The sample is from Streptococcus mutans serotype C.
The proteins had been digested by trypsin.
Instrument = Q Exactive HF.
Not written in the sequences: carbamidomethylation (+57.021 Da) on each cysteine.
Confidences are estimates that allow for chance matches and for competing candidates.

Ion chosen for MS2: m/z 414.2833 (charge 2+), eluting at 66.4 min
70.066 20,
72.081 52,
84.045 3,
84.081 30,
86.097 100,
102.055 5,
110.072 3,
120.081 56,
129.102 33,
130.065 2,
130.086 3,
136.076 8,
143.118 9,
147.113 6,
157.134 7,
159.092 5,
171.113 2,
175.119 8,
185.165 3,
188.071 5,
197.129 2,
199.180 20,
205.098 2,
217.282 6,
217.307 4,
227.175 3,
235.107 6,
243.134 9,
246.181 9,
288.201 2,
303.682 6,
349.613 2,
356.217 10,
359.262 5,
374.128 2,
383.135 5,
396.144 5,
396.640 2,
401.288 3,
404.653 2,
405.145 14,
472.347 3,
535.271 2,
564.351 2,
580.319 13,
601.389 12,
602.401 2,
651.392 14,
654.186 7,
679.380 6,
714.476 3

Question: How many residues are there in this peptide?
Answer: Number of residues: 7.

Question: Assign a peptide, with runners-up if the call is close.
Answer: LLELIVK (confidence 99%)

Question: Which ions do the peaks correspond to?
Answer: V immonium at 72.08, E-H2O immonium at 84.05, K-NH3 immonium at 84.08, L/I immonium at 86.10, E immonium at 102.06, y1-H2O at 129.10, y1-NH3 at 130.09, y1 at 147.11, a2 at 199.18, b2 at 227.18, internal LE at 243.13, y2 at 246.18, b3 at 356.22, y3 at 359.26, y4 at 472.35, y5 at 601.39, y6 at 714.48

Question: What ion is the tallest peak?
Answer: The ion L/I immonium accounts for m/z 86.097: the immonium ion of leucine or isoleucine.

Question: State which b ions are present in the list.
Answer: b2 and b3.